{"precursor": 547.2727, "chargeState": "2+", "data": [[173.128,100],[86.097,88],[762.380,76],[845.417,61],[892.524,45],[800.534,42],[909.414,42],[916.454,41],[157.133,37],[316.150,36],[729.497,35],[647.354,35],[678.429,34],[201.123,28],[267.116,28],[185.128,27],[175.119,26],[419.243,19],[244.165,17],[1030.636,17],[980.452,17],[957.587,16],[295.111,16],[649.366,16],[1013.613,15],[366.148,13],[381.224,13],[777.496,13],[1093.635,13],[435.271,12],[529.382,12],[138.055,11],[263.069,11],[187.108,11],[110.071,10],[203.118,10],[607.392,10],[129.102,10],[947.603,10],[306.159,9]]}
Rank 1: LAM[+15.9949]DVELMR
Confidence: 0.99
Chemical formula: C45H80N12O15S2
Monoisotopic mass: 1092.5308 Da
Error: +0.1 ppm
Intensity explained: 44%
Organism: Candidatus Nitrosocaldus
Peak annotations: Imm-L/I 86.10, y6 762.38, y7-CH4SO 845.42, y7 909.41, y8-CH4SO 916.45, a2 157.13, y5 647.35, b2 185.13, y1 175.12, y3 419.24, y8 980.45, y2 306.16

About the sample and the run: Sample origin: Candidatus Nitrosocaldus cavascurensis. The study investigates the subunit composition of the archaeal ammonia monooxygenase (AMO) complex using blue-native PAGE complexome profiling of membrane protein complexes. This dataset covers the thermophilic ammonia-oxidizing archaeon Nitrosocaldus cavascurensis, grown as a bioreactor batch culture; selected gel bands from one membrane preparation were analysed by mass spectrometry. The sample: material: cell membrane fraction; medium: freshwater medium with 1 mM ammonium chloride and 1 mM pyruvate; setting: bioreactor batch culture at 68 °C, pH 7.0; extract: n-dodecyl-beta-D-maltoside solubilized membrane proteins, blue-native PAGE gel bands. Digested with trypsin. The spectra were recorded on Q Exactive HF. Peaks come from MaxQuant's processed lists, in which most multiply charged fragments are given as 1+.